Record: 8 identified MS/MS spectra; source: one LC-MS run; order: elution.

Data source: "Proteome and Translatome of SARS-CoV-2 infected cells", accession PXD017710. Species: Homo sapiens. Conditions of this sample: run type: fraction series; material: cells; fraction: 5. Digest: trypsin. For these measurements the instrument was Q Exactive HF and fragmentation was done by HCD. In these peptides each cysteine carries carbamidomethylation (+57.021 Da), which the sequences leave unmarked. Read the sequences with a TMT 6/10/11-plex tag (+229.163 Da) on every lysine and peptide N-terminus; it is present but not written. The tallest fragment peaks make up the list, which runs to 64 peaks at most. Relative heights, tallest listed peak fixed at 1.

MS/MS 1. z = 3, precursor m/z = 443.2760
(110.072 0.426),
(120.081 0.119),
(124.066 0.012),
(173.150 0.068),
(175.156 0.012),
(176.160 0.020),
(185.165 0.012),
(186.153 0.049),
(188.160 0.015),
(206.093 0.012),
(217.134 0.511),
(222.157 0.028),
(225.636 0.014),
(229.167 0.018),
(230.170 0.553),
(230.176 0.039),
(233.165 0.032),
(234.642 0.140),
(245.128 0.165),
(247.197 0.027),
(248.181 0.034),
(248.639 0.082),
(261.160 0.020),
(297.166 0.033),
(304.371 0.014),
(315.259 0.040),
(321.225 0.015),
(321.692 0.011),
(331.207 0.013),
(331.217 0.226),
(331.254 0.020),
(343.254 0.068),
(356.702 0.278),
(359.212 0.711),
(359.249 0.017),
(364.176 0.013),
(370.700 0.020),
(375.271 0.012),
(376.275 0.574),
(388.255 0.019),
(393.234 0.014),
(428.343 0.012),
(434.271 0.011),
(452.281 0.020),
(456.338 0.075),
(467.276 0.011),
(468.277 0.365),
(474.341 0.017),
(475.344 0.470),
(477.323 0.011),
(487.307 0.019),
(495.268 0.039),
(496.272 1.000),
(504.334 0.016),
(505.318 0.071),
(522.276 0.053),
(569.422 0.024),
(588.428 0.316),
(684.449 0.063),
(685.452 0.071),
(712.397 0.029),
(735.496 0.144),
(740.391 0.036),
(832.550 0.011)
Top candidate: EHPFLVK 99%
Intensity explained: 80%
Protein: DNA-dependent protein kinase catalytic subunit (PRKDC, P78527)
Position in protein: 3747-3753
Species: Homo sapiens
Fragment assignments:
376.275,y1+
475.344,y2+
588.428,y3+
735.496,y4+
832.550,y5+
359.212,b1+
496.272,b2+
248.639,b2++
297.166,b3++
740.391,b4+
370.700,b4++
359.249,y1-NH3+
331.217,a1+
468.277,a2+
712.397,a4+
217.134,internal PF-CO
233.165,internal FL-CO
245.128,internal PF
261.160,internal FL
495.268,internal HPFL
110.072,Imm-H
120.081,Imm-F
230.170,tag ion

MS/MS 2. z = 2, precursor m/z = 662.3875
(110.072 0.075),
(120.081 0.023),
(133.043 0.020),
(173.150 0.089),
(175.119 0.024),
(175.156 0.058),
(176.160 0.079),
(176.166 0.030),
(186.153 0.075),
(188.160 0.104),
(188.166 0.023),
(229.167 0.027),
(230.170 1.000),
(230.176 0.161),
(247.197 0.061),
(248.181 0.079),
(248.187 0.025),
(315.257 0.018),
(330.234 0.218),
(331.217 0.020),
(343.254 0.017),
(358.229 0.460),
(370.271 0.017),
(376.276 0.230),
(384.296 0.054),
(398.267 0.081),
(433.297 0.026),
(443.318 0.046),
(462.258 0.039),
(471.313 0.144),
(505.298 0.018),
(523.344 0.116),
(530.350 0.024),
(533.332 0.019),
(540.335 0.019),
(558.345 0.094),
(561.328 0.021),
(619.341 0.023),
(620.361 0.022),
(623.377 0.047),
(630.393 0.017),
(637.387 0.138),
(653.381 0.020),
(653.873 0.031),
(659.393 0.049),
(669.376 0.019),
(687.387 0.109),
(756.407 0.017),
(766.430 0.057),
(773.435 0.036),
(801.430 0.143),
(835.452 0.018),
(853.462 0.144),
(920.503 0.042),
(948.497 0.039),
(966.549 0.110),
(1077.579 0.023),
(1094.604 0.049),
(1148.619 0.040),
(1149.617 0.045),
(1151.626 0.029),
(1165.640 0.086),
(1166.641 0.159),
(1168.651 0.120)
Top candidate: QLSENFK 99%
Intensity explained: 64%
Protein: Unconventional myosin-VIIb (MYO7B, Q6PIF6)
Position in protein: 1117-1123
Species: Homo sapiens
Fragment assignments:
376.276,y1+
523.344,y2+
637.387,y3+
766.430,y4+
853.462,y5+
966.549,y6+
358.229,b1+
471.313,b2+
558.345,b3+
687.387,b4+
801.430,b5+
948.497,b6+
620.361,y3-NH3+
835.452,y5-H2O+
540.335,b3-H2O+
669.376,b4-H2O+
330.234,a1+
443.318,a2+
530.350,a3+
659.393,a4+
773.435,a5+
920.503,a6+
653.381,precursor-H2O++
653.873,precursor-NH3++
120.081,Imm-F
230.170,tag ion

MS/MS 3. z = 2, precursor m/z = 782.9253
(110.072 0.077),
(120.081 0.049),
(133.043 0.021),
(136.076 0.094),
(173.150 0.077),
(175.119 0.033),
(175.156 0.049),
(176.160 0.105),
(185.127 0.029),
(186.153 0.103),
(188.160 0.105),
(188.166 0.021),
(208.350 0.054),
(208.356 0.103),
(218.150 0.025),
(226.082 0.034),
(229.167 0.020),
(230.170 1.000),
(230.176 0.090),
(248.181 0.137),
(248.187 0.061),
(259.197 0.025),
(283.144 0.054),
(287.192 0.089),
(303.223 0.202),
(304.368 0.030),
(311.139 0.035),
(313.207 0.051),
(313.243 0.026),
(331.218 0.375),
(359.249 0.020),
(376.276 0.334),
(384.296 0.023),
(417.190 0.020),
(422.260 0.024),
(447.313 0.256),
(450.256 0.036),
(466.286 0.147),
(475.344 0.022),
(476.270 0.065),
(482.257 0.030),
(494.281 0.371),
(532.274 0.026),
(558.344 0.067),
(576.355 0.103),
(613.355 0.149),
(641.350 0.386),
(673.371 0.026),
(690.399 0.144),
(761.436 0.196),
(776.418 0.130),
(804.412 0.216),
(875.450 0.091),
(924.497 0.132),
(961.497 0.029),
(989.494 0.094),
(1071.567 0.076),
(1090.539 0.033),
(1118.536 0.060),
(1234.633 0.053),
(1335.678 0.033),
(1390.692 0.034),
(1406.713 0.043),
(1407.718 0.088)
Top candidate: TYFYANEAK 99%
Intensity explained: 74%
Protein: Proline dehydrogenase 1, mitochondrial (PRODH, O43272)
Position in protein: 199-207
Species: Homo sapiens
Fragment assignments:
376.276,y1+
447.313,y2+
576.355,y3+
690.399,y4+
761.436,y5+
924.497,y6+
1071.567,y7+
1234.633,y8+
331.218,b1+
494.281,b2+
641.350,b3+
804.412,b4+
875.450,b5+
989.494,b6+
1118.536,b7+
359.249,y1-NH3+
558.344,y3-H2O+
673.371,y4-NH3+
476.270,b2-H2O+
303.223,a1+
466.286,a2+
613.355,a3+
776.418,a4+
961.497,a6+
1090.539,a7+
283.144,internal YF-CO
311.139,internal YF
120.081,Imm-F
136.076,Imm-Y
230.170,tag ion

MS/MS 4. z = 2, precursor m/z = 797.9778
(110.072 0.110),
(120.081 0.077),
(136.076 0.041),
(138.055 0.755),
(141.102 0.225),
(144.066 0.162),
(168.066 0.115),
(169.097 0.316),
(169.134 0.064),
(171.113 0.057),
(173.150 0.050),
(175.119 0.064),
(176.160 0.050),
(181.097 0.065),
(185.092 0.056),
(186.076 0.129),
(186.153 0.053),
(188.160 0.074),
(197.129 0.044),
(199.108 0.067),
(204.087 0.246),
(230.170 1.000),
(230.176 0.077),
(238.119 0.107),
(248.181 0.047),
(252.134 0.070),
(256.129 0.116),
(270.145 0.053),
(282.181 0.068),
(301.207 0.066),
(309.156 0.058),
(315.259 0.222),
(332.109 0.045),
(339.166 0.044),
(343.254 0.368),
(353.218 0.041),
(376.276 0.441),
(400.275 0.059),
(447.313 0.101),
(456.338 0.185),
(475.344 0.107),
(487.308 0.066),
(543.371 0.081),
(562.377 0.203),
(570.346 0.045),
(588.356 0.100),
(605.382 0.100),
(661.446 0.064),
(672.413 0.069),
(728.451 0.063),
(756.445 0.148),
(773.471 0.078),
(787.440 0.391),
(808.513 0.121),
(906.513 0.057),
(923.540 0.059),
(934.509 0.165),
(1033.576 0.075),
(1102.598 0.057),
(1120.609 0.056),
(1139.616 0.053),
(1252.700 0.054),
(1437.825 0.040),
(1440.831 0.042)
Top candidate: LLSEDFVSVK 99%
Intensity explained: 48%
Protein: Spermatogenesis-associated protein 20 (SPATA20, Q8TB22)
Position in protein: 129-138
Species: Homo sapiens
Fragment assignments:
376.276,y1+
475.344,y2+
562.377,y3+
661.446,y4+
808.513,y5+
923.540,y6+
1139.616,y8+
1252.700,y9+
343.254,b1+
456.338,b2+
543.371,b3+
672.413,b4+
787.440,b5+
934.509,b6+
1033.576,b7+
1120.609,b8+
906.513,y6-NH3+
1102.598,b8-H2O+
315.259,a1+
332.109,internal SED
120.081,Imm-F
230.170,tag ion

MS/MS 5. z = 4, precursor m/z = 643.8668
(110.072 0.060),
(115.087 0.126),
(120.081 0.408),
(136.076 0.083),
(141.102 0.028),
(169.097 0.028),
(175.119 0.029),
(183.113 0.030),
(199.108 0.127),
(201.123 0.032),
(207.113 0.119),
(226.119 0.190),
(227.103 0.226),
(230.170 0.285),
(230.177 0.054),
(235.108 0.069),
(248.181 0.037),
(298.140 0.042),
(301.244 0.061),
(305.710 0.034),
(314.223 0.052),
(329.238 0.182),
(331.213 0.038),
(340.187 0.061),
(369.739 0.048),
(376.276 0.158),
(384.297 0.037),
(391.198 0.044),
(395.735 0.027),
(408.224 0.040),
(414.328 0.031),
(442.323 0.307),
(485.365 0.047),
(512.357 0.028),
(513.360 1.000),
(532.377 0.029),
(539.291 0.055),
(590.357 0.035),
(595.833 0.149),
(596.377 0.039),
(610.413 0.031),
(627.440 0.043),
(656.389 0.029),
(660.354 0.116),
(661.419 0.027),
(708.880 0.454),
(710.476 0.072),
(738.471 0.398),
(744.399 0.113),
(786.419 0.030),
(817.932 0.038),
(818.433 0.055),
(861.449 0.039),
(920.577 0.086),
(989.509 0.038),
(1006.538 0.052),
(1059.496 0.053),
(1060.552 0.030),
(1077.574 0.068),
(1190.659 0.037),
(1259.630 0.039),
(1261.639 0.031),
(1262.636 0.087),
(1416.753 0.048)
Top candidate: VLAPQISFAPEIASEEERK 99%
Intensity explained: 84%
Protein: Ribosyldihydronicotinamide dehydrogenase [quinone] (NQO2, P16083)
Position in protein: 184-202
Species: Homo sapiens
Fragment assignments:
376.276,y1+
532.377,y2+
661.419,y3+
331.213,y3++
395.735,y4++
1006.538,y6+
1077.574,y7+
539.291,y7++
1190.659,y8+
595.833,y8++
660.354,y9++
1416.753,y10+
708.880,y10++
744.399,y11++
817.932,y12++
861.449,y13++
329.238,b1+
442.323,b2+
513.360,b3+
610.413,b4+
738.471,b5+
989.509,y6-NH3+
1060.552,y7-NH3+
920.577,b7-H2O+
301.244,a1+
414.328,a2+
485.365,a3+
710.476,a5+
141.102,internal AP-CO
169.097,internal AP
183.113,internal IS-H2O
199.108,internal PE-CO
201.123,internal IS
207.113,internal SF-CO
226.119,internal PQ
227.103,internal PE
235.108,internal SF
298.140,internal APE
340.187,internal PEI
120.081,Imm-F
230.170,tag ion
818.433,y12++ iso1

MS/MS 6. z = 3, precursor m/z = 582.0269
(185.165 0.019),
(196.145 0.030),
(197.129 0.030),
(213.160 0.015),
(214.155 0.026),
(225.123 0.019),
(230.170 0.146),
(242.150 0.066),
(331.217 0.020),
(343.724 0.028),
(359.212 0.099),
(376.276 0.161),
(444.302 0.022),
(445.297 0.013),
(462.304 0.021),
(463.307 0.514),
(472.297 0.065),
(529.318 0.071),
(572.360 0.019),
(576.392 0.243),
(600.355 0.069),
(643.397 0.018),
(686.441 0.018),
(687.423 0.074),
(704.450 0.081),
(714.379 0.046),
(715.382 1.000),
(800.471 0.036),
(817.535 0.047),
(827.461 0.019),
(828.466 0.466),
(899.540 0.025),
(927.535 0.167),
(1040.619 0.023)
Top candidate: EIGADLVLQISK 99%
Intensity explained: 95%
Protein: Sorbitol dehydrogenase (SORD, Q00796)
Position in protein: 215-226
Species: Homo sapiens
Fragment assignments:
376.276,y1+
463.307,y2+
576.392,y3+
704.450,y4+
817.535,y5+
359.212,b1+
472.297,b2+
529.318,b3+
600.355,b4+
715.382,b5+
828.466,b6+
927.535,b7+
1040.619,b8+
445.297,y2-H2O+
686.441,y4-H2O+
687.423,y4-NH3+
343.724,y4-H2O++
331.217,a1+
444.302,a2+
572.360,a4+
800.471,a6+
899.540,a7+
185.165,internal LV-CO
213.160,internal LV
214.155,internal LQ-CO
242.150,internal LQ
230.170,tag ion

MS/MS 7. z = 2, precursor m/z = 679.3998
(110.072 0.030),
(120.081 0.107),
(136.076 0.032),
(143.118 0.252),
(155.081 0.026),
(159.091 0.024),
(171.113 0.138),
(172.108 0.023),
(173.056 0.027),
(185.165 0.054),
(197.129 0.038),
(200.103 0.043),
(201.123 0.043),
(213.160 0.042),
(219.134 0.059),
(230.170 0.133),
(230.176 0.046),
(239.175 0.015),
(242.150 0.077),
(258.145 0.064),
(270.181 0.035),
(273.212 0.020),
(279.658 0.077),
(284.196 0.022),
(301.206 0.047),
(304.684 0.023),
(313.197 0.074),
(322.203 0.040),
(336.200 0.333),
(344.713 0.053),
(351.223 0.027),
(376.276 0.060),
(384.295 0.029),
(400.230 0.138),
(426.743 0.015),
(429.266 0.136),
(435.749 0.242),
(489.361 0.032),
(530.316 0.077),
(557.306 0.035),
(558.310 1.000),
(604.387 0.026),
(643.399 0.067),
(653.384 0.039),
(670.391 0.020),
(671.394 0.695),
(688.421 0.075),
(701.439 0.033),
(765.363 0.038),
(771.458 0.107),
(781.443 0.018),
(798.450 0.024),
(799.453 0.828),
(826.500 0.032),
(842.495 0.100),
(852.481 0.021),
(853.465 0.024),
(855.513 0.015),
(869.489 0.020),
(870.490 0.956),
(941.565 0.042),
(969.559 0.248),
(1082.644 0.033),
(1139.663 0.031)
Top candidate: AQELQAVLGLS 99%
Intensity explained: 75%
Protein: Importin-4 (IPO4, Q8TEX9)
Position in protein: 1071-1081
Species: Homo sapiens
Fragment assignments:
219.134,y2+
301.206,b1+
429.266,b2+
558.310,b3+
671.394,b4+
799.453,b5+
870.490,b6+
969.559,b7+
1082.644,b8+
1139.663,b9+
201.123,y2-H2O+
258.145,y3-H2O+
653.384,b4-H2O+
781.443,b5-H2O+
852.481,b6-H2O+
853.465,b6-NH3+
273.212,a1+
530.316,a3+
643.399,a4+
771.458,a5+
842.495,a6+
941.565,a7+
670.391,precursor-H2O++
143.118,internal AV-CO
171.113,internal AV
172.108,internal QA-CO
185.165,internal VL-CO
200.103,internal QA
213.160,internal VL
242.150,internal LQ
270.181,internal VLG
284.196,internal AVL
230.170,tag ion

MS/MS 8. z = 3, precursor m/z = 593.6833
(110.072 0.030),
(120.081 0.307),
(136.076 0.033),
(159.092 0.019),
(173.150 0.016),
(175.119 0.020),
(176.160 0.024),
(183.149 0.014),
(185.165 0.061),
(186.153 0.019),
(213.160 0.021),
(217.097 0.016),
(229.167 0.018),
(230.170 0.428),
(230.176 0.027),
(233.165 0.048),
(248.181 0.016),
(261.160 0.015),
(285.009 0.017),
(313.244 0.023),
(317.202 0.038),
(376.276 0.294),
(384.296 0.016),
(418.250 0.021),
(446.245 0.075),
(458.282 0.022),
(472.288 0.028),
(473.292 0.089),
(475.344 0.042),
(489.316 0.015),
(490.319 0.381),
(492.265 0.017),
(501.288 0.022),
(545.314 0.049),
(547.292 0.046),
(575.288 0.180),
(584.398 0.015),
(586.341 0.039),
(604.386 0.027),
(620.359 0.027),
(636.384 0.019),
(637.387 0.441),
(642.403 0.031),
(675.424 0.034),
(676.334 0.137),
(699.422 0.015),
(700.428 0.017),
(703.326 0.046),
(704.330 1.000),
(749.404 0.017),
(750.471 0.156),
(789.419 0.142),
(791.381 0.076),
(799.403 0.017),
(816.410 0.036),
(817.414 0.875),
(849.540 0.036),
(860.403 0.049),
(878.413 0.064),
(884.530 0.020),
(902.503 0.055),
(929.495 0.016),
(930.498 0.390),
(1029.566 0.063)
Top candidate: SEEELLVIFNK 99%
Intensity explained: 84%
Protein: Cell growth-regulating nucleolar protein (LYAR, Q9NX58)
Position in protein: 350-360
Species: Homo sapiens
Fragment assignments:
376.276,y1+
490.319,y2+
637.387,y3+
750.471,y4+
849.540,y5+
317.202,b1+
446.245,b2+
575.288,b3+
704.330,b4+
817.414,b5+
930.498,b6+
1029.566,b7+
473.292,y2-NH3+
620.359,y3-NH3+
799.403,b5-H2O+
418.250,a2+
547.292,a3+
676.334,a4+
789.419,a5+
902.503,a6+
185.165,internal LV-CO
213.160,internal LV
233.165,internal IF-CO
261.160,internal IF
120.081,Imm-F
230.170,tag ion
Probable second peptide in the scan: SLDMDSIIAEVK/3 at m/z 593.67, with y2+ 475.344, b3+ 545.314, y3+ 604.386, y4+ 675.424, b5+ 791.381, b6+ 878.413